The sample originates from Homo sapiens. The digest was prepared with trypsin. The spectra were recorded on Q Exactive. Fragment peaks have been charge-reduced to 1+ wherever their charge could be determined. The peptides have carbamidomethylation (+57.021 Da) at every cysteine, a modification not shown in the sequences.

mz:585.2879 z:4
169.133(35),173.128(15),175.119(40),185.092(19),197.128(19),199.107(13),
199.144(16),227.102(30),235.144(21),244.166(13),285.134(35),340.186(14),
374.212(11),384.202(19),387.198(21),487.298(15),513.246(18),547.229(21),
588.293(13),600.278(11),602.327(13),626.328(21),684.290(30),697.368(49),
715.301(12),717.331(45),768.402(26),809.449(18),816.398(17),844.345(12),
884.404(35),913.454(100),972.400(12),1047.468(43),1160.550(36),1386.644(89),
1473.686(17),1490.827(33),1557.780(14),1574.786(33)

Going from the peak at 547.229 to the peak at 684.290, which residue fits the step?
The match is histidine (H): gap 137.061, residue mass 137.059.

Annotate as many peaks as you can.
175.119 y1 +R
387.198 y3 +PD
547.229 y4 +C
684.290 y5 +H
884.404 y7 +SL
1047.468 y8 +Y
1160.550 y9 +L
1386.644 y11 +PE
1473.686 y12 +S
913.454 y16++
285.134 b2 +FH
384.202 b3 +V
513.246 b4 +E
626.328 b5 +L
697.368 b6 +A
768.402 b7 +A
185.092 int PS
199.107 int PE-CO
227.102 int PE
340.186 int PEL

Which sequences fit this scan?
FHVELAAPSPELYSLHCPDR 0.99

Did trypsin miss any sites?
No.

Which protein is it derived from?
Multiple epidermal growth factor-like domains protein 8 (MEGF8, Q7Z7M0), residues 1694 to 1713.

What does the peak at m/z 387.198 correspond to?
m/z 387.198 is identified as y3, representing the last 3 residues (PDR), charge 1+.